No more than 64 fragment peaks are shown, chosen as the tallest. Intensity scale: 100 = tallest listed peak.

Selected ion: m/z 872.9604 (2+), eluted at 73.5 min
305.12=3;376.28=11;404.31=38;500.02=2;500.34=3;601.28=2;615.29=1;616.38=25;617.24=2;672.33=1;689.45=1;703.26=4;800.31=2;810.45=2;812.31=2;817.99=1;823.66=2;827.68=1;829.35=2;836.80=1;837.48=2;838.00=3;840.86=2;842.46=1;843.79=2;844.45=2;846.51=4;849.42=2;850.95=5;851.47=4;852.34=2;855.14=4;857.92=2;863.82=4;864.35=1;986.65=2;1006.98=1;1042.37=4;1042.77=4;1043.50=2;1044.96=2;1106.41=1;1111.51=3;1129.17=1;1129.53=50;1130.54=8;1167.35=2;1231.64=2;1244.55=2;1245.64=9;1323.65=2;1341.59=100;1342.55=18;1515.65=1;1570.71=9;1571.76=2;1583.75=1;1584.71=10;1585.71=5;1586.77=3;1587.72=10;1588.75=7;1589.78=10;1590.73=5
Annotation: [(500.34, "y4+"), (1042.37, "y9+"), (1129.53, "y10+"), (1341.59, "y12+"), (404.31, "b1+"), (616.38, "b3+"), (703.26, "b4+"), (1245.64, "b9+"), (1570.71, "b12+"), (1111.51, "y10-H2O+"), (376.28, "a1+"), (863.82, "p-H2O++"), (617.24, "b3+ isotope"), (1130.54, "y10+ isotope"), (1571.76, "b12+ isotope")]
Top hit: [TMTpro]-VPDSPWSATPIDR, 99%
Modified residues: a TMTpro tag on the N-terminus
Molecular formula: C72[13C]7H122N18[15N]2O24
Theoretical neutral mass: 1743.9116 Da
Explained intensity: 64%
Cleavages seen: 5 of 12
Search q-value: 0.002
Protein: site-specific DNA-methyltransferase (adenine-specific) (KY5_6035, A0A291QHY2)
Residues: 167-179

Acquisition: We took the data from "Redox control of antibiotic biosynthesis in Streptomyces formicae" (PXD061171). Organism: Streptomyces formicae. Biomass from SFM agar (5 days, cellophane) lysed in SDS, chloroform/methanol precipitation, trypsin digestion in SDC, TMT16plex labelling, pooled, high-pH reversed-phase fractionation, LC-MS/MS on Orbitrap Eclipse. Experimental condition: material: whole-cell biomass; medium: SFM agar; time: 5 days growth. Enzyme: trypsin. Acquisition details: instrument Orbitrap Eclipse, fragmentation CID. Fragment m/z values are accurate only to about 0.5.